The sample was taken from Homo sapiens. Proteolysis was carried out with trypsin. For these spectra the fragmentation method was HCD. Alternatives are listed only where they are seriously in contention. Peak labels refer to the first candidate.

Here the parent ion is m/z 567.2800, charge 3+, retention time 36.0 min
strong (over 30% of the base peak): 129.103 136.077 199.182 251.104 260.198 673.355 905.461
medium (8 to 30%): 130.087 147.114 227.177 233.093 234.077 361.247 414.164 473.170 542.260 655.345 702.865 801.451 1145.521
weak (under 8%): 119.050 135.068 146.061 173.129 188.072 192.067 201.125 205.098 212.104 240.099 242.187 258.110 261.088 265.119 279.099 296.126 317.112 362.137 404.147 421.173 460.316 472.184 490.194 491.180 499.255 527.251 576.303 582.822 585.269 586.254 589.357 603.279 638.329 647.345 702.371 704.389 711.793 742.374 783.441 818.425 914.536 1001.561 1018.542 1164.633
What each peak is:
* 147.114 = y1 +K
* 260.198 = y2 +I
* 576.303 = y5 +SND
* 673.355 = y6 +P
* 801.451 = y7 +K
* 914.536 = y8 +I
* 1001.561 = y9 +S
* 1164.633 = y10 +Y
* 582.822 = y10^2
* 647.345 = y11^2 +E
* 279.099 = b2 +N[Deamidated]Y
* 129.103 = y1-H2O
* 130.087 = y1-NH3
* 242.187 = y2-H2O
* 655.345 = y6-H2O
* 783.441 = y7-H2O
* 702.371 = y12-H2O^2
* 261.088 = b2-H2O
* 251.104 = a2
* 173.129 = int. SI-CO
* 201.125 = int. SI
* 240.099 = int. QE-H2O
* 258.110 = int. QE
* 317.112 = int. SND
* 414.164 = int. PSND
* 421.173 = int. YQE
* 527.251 = int. PSNDI
* 136.077 = imm. Y
Potential peptides:
1. N[Deamidated]YQEYSIKPSNDIK, 90%
2. NYQ[Deamidated]EYSIKPSNDIK, 5%
Same sequence; the site is what is uncertain.
Chemical formula: C75H114N18O27
Precursor mass error: +4.8 ppm
Explained intensity: 60%
Backbone bonds with an ion: 10 of 13
Protein match: Leucine-rich repeat-containing protein 36 (LRRC36, Q1X8D7)
Protein's organism: Homo sapiens
Order not fixed by the main ion series: N1-Y2, S10-D12